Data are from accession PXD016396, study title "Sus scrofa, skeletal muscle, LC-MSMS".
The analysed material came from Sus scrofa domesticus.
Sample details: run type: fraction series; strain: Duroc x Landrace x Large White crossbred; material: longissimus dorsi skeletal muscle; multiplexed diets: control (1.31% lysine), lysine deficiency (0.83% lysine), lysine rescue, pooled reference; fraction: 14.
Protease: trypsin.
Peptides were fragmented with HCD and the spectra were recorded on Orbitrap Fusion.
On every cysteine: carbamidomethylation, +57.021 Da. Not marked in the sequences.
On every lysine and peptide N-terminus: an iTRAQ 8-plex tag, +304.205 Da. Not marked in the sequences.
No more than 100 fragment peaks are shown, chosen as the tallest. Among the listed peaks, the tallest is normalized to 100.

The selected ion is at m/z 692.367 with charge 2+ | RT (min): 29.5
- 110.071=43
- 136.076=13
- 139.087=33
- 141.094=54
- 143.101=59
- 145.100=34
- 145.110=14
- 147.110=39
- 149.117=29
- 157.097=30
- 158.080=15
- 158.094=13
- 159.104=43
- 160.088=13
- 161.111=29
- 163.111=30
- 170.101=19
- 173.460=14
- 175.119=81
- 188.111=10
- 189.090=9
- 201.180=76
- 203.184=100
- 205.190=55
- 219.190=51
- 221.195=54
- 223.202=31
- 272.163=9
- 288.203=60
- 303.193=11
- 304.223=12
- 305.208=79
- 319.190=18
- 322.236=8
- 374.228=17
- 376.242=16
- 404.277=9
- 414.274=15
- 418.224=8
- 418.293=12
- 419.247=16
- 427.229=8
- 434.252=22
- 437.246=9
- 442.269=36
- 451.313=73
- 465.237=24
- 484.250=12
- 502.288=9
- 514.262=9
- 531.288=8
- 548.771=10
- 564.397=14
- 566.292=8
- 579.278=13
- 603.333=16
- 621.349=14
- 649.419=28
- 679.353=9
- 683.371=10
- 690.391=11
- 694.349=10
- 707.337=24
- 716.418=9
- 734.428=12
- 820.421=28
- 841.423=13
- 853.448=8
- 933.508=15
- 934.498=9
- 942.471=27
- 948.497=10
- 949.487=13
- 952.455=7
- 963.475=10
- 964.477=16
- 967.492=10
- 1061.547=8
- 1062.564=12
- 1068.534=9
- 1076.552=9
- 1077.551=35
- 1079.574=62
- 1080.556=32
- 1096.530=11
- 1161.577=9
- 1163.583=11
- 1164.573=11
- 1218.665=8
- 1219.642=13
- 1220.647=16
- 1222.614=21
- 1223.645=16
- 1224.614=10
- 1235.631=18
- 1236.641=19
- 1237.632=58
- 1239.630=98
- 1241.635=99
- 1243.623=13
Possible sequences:
* HTFYNELR, confident
Chemical formula: C56[13C]7H94N17[15N]O17 | Theoretical neutral mass: 1382.7250 Da | Share of listed intensity explained: 18% | Cleavage: one end was not made by the enzyme | Order not fixed by the main ion series: none
Assigned peaks:
175.119 y1
288.203 y2
531.288 y4
694.349 y5
841.423 y6
942.471 y7
442.269 b1
690.391 b3
853.448 b4
427.229 b4(2+)
967.492 b5
484.250 b5(2+)
1096.530 b6
548.771 b6(2+)
158.094 y1-NH3
514.262 y4-NH3
418.224 b4-H2O(2+)
949.487 b5-H2O
414.274 a1
1068.534 a6
683.371 p-H2O(2+)
110.071 imm H
136.076 imm Y